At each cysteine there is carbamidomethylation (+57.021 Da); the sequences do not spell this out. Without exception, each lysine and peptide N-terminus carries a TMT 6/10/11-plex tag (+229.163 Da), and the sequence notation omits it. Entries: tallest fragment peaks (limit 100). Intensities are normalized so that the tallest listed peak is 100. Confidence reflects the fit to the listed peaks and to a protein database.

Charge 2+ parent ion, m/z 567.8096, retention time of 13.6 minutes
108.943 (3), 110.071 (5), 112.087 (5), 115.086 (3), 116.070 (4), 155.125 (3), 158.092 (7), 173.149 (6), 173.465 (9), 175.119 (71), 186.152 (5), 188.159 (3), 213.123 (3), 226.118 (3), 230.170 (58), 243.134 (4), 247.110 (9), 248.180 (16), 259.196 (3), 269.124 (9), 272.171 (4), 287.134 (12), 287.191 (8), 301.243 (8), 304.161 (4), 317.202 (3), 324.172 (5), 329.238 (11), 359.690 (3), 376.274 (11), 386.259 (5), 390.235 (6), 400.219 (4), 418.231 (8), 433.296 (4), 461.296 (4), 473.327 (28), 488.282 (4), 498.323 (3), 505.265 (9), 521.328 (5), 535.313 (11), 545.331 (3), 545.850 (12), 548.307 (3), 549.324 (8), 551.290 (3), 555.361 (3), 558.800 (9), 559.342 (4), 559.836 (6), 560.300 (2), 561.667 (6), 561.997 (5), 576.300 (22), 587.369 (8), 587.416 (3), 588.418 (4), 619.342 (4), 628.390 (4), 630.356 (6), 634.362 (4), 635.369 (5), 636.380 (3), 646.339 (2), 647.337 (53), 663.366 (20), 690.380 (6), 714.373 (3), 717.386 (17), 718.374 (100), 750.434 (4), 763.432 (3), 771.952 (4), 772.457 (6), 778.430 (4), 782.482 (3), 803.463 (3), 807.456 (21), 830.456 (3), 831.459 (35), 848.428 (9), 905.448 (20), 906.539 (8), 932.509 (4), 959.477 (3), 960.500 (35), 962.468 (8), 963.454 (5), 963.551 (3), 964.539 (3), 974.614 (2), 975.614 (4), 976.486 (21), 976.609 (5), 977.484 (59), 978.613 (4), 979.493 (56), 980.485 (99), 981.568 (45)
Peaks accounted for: 175.119 [y1]; 304.161 [y2]; 488.282 [y4]; 630.356 [y6]; 717.386 [y7]; 848.428 [y8]; 287.191 [b1]; 418.231 [b2]; 505.265 [b3]; 576.300 [b4]; 647.337 [b5]; 718.374 [b6]; 831.459 [b7]; 960.500 [b8]; 158.092 [y1-17]; 287.134 [y2-17]; 400.219 [b2-18]; 259.196 [a1]; 390.235 [a2]; 548.307 [a4]; 619.342 [a5]; 690.380 [a6]; 803.463 [a7]; 932.509 [a8]; 558.800 [precursor-18(2+)]; 112.087 [immonium R-17]; 230.170 [tag ion]
Top candidate: GMSAAAIER (firm, 99%)
PTMs: only the fixed ones
Elemental formula: C44[13C]4H84N13[15N]O15S
Calculated monoisotopic mass: 1133.6066 Da
Backbone bonds with an ion: 8 of 8
From protein: 3-hydroxy-3-methylglutaryl coenzyme A reductase (CTHT_0055290, G0SBZ0)
Protein positions: 1164-1172
Protein's organism: Chaetomium thermophilum

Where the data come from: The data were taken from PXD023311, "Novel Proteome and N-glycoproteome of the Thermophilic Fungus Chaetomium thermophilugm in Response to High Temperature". Sample: Thermochaetoides thermophila. Sample conditions: strain: CGMCC 3.17990; material: mycelium; medium: CCM medium; time: 3 days growth; temperature: 30, 50 and 55 °C mixed in one TMT set; fraction: 17. The proteins were cleaved with trypsin. Instrument = Q Exactive Plus; fragmentation = HCD.